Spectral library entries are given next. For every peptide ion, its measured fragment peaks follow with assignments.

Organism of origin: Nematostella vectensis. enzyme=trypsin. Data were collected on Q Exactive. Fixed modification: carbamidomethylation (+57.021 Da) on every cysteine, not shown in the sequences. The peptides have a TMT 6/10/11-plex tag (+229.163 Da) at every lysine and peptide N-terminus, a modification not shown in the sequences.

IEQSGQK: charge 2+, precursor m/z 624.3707
101.071	52	Imm-Q
110.071	77	?
136.075	39	?
140.046	44	?
155.081	64	?
158.135	37	?
175.118	104	?
176.159	148	?
188.158	61	?
226.118	30	?
230.169	999	tag ion
233.127	77	?
248.180	34	?
257.170	37	?
261.122	35	?
315.258	168	a1
322.681	31	?
343.252	204	b1
365.237	37	?
376.274	280	y1
389.181	32	?
393.232	140	?
436.275	41	?
444.300	62	a2
445.258	57	?
460.761	29	?
461.240	65	?
461.269	66	?
461.741	200	?
464.269	146	?
472.294	206	b2
496.286	31	?
504.332	50	y2
513.333	100	?
516.296	114	?
561.353	118	y3
567.302	47	?
572.358	30	a3
592.322	92	?
596.304	182	?
600.353	114	b3
602.998	29	?
614.380	94	?
644.353	230	?
648.384	146	y4
659.388	35	a4
687.381	50	b4
744.407	33	b5
744.491	39	?
759.418	53	y5-NH3
776.444	115	y5
798.426	77	?
841.471	39	?
869.464	64	?
872.464	85	b6
887.471	36	y6-H2O
890.473	71	?
905.485	261	y6
1002.549	39	?
1018.568	98	?
1072.585	97	?
1089.605	235	?
1090.603	821	?
1229.717	65	?
Probability correct: 99%

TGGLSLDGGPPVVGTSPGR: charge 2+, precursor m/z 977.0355
140.047	338	?
168.065	109	?
171.076	228	?
175.118	172	y1
176.159	267	?
188.159	131	?
204.133	107	?
230.169	999	tag ion
256.164	102	?
279.133	144	?
284.159	133	?
287.191	260	?
312.165	133	y3-NH3
329.192	133	y3
331.217	127	b1
355.194	100	?
358.264	129	?
369.209	106	?
376.275	389	?
386.259	294	?
415.249	399	?
445.258	93	b3
477.322	329	?
528.332	232	?
556.327	132	?
558.344	143	b4
574.293	95	y6
605.380	249	?
627.401	177	?
629.378	96	?
645.375	167	b5
655.396	368	?
657.374	372	?
673.360	92	y7
684.331	118	?
718.462	142	?
758.414	153	?
776.432	156	?
825.462	202	?
842.919	95	?
873.455	718	?
910.553	86	?
933.556	141	?
938.547	219	?
955.021	165	?
966.534	129	y10
987.528	253	b9
999.669	113	?
1020.512	115	?
1053.490	161	?
1080.579	743	y12
1134.557	98	?
1195.641	248	?
1280.703	97	b12
1296.698	129	?
1308.689	90	y14
1395.713	117	y15
1476.754	99	?
1622.840	118	y18
1723.893	114	?
1777.908	151	?
1794.938	213	?
1795.929	692	?
1935.048	368	?
Probability correct: 99%

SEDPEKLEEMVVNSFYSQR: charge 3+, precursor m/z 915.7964
102.055	25	Imm-E
110.071	38	?
120.081	100	Imm-F
136.075	88	Imm-Y
158.092	33	y1-NH3
158.136	53	?
175.118	253	y1
176.159	115	?
188.159	55	?
216.097	36	SQ internal
230.169	342	tag ion
286.150	34	y2-NH3
303.176	29	y2
317.201	68	b1
373.182	36	y3-NH3
376.275	58	?
390.209	49	y3
409.128	27	?
418.248	34	a2
446.243	113	b2
489.285	71	?
553.271	42	y4
560.268	31	?
561.270	999	b3
584.356	25	PEK internal
787.369	120	b5
787.463	26	?
874.424	39	?
901.413	108	y7
902.494	45	?
945.460	34	?
955.527	33	PEKLEE internal
1000.481	120	y8
1074.502	81	?
1099.548	80	y9
1144.621	148	b6
1229.710	42	a7
1230.592	103	y10
1257.705	104	b7
1294.131	107	?
1358.745	38	a8
1359.630	84	y11
1386.747	116	b8
1487.796	48	a9
1488.675	76	y12
1515.788	265	b9
1601.755	48	y13
1618.833	25	a10
1646.828	202	b10
1717.897	39	a11
1745.900	176	b11
1844.962	80	b12
1959.010	142	b13
2027.981	86	?
2028.020	43	b14-H2O
2046.038	36	b14
2168.091	57	y16-NH3
2176.104	38	?
2185.108	481	y16
2430.181	25	?
2516.195	34	?
2570.219	55	?
2588.246	315	?
2727.363	76	?
Probability correct: 99%

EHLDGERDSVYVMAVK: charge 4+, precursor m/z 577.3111
104.053	450	Imm-M
110.071	154	Imm-H
119.049	31	?
120.081	42	?
143.117	102	AV-CO internal
155.117	27	?
156.076	22	?
158.135	31	?
171.112	23	AV internal
175.089	82	MA-CO internal
175.118	44	?
176.159	50	?
203.084	75	MA internal
203.120	39	VM-CO internal
230.169	308	tag ion
231.115	28	VM internal
238.175	45	y2++
248.180	42	?
248.638	36	b2++
315.212	21	?
331.216	24	a1
331.252	21	?
359.212	92	b1
370.726	30	?
375.271	24	?
376.274	919	y1
406.211	734	?
430.247	21	?
468.274	30	a2
475.342	607	y2
546.268	216	?
546.379	657	y3
585.354	21	?
609.352	27	b3
643.312	27	?
677.419	336	y4
683.847	51	?
724.380	198	b4
765.374	33	?
776.489	34	y5
779.363	33	?
807.357	44	?
906.429	27	?
910.441	23	b6
991.534	92	?
1066.546	27	b7
1153.690	215	?
1181.568	110	b8
1233.560	35	?
1240.608	49	a9
1250.593	53	b9-H2O
1268.602	315	b9
1337.659	46	?
1339.674	419	a10
1345.608	26	?
1349.661	44	b10-H2O
1367.669	613	b10
1373.605	25	?
1502.737	370	a11
1514.727	20	?
1530.731	999	b11
1601.803	177	a12
1629.800	377	b12
1760.837	74	b13
Probability correct: 99%

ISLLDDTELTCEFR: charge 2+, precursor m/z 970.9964
102.055	46	Imm-E
112.087	57	Imm-R-NH3
115.086	23	?
116.070	36	?
120.081	108	Imm-F
133.043	46	Imm-C(cam)
157.108	21	y1-H2O
158.092	106	y1-NH3
173.128	20	SL-CO internal
175.118	356	y1
176.159	151	?
188.159	103	?
190.097	44	?
199.070	22	?
201.122	27	SL internal
229.166	24	?
229.185	24	?
230.169	999	tag ion
262.085	45	TC internal
290.079	51	CE internal
305.160	82	y2-NH3
322.186	347	y2
338.181	82	?
343.253	425	b1
391.126	32	TCE internal
402.290	36	a2
412.274	39	b2-H2O
430.284	331	b2
451.228	28	y3
473.327	20	?
515.374	90	a3
525.358	45	b3-H2O
543.368	193	b3
594.232	32	y4-NH3
611.258	40	y4
629.509	391	?
656.452	104	b4
712.306	43	y5
771.478	174	b5
825.389	88	y6
886.505	166	b6
925.989	33	?
954.431	21	y7
987.552	47	b7
1011.453	20	?
1055.479	202	y8
1098.585	34	b8-H2O
1116.594	101	b8
1170.506	132	y9
1229.677	35	b9
1285.532	60	y10
1330.729	23	b10
1398.614	42	y11
1399.617	98	?
1512.702	61	?
1581.728	20	?
1598.732	65	y13
1599.734	214	?
1620.800	30	?
1712.818	47	?
1766.833	59	?
1783.853	160	?
1897.955	69	?
1923.969	106	?
Probability correct: 99%

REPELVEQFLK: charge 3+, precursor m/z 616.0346
101.071	206	Imm-Q
102.055	254	Imm-E
110.071	415	?
120.081	548	Imm-F
136.075	80	?
175.119	73	?
176.159	50	?
193.639	83	b1++
219.153	61	?
229.118	50	VE internal
230.169	481	tag ion
240.097	78	?
244.164	155	?
248.180	440	?
263.191	77	?
343.253	60	?
373.742	65	?
376.274	999	y1
386.270	71	b1
427.258	73	?
471.913	63	?
476.790	60	?
489.358	887	y2
498.285	105	b2-NH3
505.317	69	?
515.314	65	b2
545.312	67	?
601.336	49	?
610.027	102	p-H2O+++
636.426	629	y3
652.382	129	?
713.412	323	a4
724.379	268	b4-NH3
741.407	881	b4
747.457	182	y4-NH3
764.484	279	y4
789.444	102	?
826.496	290	a5
830.445	107	?
837.466	212	b5-NH3
854.490	841	b5
858.490	65	?
875.516	81	y5-H2O
893.526	263	y5
925.564	387	a6
936.531	63	b6-NH3
943.528	50	?
953.557	507	b6
992.591	88	y6
1007.531	260	?
1054.604	244	a7
1056.610	57	?
1065.571	69	b7-NH3
1082.601	803	b7
1099.628	129	?
1105.679	49	y7
1182.663	320	a8
1210.659	729	b8
1284.682	88	?
1329.730	147	a9
1357.727	232	b9
1671.927	83	?
1688.951	213	?
1829.054	306	?
Probability correct: 99%